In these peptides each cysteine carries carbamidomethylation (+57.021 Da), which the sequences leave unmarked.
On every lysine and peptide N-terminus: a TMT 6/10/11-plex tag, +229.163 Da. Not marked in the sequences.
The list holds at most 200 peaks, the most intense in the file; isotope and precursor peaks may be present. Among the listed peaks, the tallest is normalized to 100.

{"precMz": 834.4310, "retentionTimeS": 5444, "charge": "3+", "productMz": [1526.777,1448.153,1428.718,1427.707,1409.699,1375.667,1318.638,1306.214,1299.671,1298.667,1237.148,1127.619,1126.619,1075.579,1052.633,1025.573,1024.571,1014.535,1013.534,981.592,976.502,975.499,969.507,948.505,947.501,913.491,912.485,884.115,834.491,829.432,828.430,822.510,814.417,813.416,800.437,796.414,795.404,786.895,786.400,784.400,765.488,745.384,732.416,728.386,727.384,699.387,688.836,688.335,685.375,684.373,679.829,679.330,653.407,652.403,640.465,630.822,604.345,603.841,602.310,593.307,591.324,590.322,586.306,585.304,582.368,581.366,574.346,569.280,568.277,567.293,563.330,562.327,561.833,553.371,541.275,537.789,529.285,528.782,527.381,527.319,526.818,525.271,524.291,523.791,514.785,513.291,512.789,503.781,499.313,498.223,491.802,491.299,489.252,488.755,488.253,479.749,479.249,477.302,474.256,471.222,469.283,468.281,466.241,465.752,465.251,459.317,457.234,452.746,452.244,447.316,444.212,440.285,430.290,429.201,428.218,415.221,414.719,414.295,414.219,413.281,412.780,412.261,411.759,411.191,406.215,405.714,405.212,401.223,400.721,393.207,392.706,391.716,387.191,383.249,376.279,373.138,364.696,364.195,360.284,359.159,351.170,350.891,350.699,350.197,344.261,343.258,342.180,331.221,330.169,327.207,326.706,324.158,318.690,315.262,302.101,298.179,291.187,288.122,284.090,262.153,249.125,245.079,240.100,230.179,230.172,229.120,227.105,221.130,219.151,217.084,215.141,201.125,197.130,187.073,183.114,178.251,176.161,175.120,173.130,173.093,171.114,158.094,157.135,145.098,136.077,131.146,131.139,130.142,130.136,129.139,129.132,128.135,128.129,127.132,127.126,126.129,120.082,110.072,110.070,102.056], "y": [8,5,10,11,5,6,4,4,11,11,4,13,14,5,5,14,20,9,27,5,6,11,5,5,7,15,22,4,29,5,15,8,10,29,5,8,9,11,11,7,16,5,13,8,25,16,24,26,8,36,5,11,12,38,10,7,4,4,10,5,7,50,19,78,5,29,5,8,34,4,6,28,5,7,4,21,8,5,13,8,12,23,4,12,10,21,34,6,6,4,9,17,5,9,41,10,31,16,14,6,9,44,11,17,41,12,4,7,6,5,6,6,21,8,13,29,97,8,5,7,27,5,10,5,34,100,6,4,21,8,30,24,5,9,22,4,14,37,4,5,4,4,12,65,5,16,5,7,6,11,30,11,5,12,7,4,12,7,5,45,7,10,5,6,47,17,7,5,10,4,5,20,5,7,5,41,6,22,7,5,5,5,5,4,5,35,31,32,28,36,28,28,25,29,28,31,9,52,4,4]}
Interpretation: LSCHTFVEGDLTVEVPPESR (confidence 99%)
PTMs: only the fixed ones; Formula: C106[13C]4H174N27[15N]O36S; Calculated mass: 2500.2471 Da; Mass error: +9.6 ppm; Intensity explained: 61%; Bond coverage: 18 of 19; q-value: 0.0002; Source protein: Ferredoxin (Dhaf_2795, B8FXA0); Residues: 75-94; Protein's organism: Desulfitobacterium hafniense
Assignments:
ion	m/z
imm E	102.056
imm H	110.072
imm F	120.082
reporter ion	126.129
reporter ion	127.126
reporter ion	127.132
reporter ion	128.129
reporter ion	128.135
reporter ion	129.132
reporter ion	129.139
reporter ion	130.136
reporter ion	130.142
reporter ion	131.139
reporter ion	131.146
y1-NH3	158.094
internal-TV-CO	173.130
y1	175.120
internal-TV-H2O	183.114
internal-EG	187.073
internal-VP	197.130
internal-TV	201.125
internal-LT	215.141
internal-ES	217.084
internal-TF-CO	221.130
internal-PE	227.105
internal-VE	229.120
tag ion	230.172
internal-TF	249.125
y2	262.153
internal-EGD-H2O	284.090
internal-EGD	302.101
a1	315.262
internal-PPE	324.158
internal-DLT	330.169
b1	343.258
b1 isotope	344.261
b4++	364.195
b4++ isotope	364.696
internal-GDLT	387.191
b5-H2O++	405.714
b5-H2O++ isotope	406.215
internal-PPES	411.191
b5++	414.719
b5++ isotope	415.221
b2	430.290
y4-NH3	471.222
b6-H2O++	479.249
b6-H2O++ isotope	479.749
y4	488.253
y4 isotope	489.252
b7-H2O++	528.782
b7++	537.789
a3	562.327
a3 isotope	563.330
y5-H2O	567.293
y5-NH3	568.277
y5-NH3 isotope	569.280
y5	585.304
y5 isotope	586.306
b3	590.322
b3 isotope	591.324
b8-H2O++	593.307
b8++	602.310
b9++	630.822
b10-H2O++	679.330
b10-H2O++ isotope	679.829
y6	684.373
y6 isotope	685.375
b10++	688.335
b10++ isotope	688.836
a4	699.387
b4	727.384
b4 isotope	728.386
b12-H2O++	786.400
b12-H2O++ isotope	786.895
b12++	795.404
a5	800.437
y7	813.416
y7 isotope	814.417
b5	828.430
b5 isotope	829.432
y8	912.485
y8 isotope	913.491
a6	947.501
a6 isotope	948.505
b6	975.499
b6 isotope	976.502
y9	1013.534
y9 isotope	1014.535
y10	1126.619
y10 isotope	1127.619
y12	1298.667
y12 isotope	1299.671
b10	1375.667
y13-H2O	1409.699
y13	1427.707
y13 isotope	1428.718
y14	1526.777

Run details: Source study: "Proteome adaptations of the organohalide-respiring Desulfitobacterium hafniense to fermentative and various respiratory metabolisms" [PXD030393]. Sampled organism(s): Desulfitobacterium hafniense DCB-2. Conditions of this sample: strain: DCB-2; material: cells; extract: OFF-Gel peptide fraction; fraction: 02. The sample was digested using trypsin. Run on Orbitrap Fusion Lumos, fragmented with HCD.